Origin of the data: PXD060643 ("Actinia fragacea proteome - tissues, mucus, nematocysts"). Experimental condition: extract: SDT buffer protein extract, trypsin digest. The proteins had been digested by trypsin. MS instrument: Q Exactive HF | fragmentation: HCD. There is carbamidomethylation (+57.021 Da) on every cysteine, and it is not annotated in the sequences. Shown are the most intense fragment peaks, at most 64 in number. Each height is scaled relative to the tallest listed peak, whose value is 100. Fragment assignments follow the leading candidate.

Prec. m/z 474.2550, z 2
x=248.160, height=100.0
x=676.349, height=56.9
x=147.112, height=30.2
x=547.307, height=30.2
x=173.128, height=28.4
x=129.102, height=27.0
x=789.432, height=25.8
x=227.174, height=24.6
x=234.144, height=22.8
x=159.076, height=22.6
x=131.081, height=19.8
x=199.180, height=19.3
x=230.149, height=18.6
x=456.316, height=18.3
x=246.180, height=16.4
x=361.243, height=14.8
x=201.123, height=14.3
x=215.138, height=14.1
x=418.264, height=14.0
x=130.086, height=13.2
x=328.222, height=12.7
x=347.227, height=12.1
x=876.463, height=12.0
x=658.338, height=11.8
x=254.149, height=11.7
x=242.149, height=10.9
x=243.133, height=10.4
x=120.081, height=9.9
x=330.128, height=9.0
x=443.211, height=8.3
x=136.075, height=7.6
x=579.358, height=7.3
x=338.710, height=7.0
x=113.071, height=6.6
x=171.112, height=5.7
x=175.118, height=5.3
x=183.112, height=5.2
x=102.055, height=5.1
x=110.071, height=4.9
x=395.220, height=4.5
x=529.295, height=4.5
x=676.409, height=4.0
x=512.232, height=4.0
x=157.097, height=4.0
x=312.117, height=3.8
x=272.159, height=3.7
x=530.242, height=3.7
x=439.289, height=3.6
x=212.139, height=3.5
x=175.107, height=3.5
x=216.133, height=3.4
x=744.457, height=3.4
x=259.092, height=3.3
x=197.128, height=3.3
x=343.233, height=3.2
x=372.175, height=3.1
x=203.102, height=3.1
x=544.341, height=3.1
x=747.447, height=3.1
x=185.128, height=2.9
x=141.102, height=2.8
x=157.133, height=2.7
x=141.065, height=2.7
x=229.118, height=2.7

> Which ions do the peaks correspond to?
147.112 (y1), 234.144 (y2), 347.227 (y3), 418.264 (y4), 547.307 (y5), 676.349 (y6), 789.432 (y7), 395.220 (y7++), 876.463 (y8), 159.076 (b2), 272.159 (b3), 530.242 (b5), 129.102 (y1-H2O), 130.086 (y1-NH3), 216.133 (y2-H2O), 201.123 (y4-NH3++), 529.295 (y5-H2O), 658.338 (y6-H2O), 141.065 (b2-H2O), 254.149 (b3-H2O), 512.232 (b5-H2O), 131.081 (a2), 157.133 (int AL-CO), 185.128 (int AL), 215.138 (int LE-CO), 243.133 (int LE), 259.092 (int EE), 312.117 (int EEA-H2O), 330.128 (int EEA), 372.175 (int LEE), 443.211 (int LEEA), 102.055 (imm. E)

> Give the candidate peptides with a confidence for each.
ASLEEALSK 99%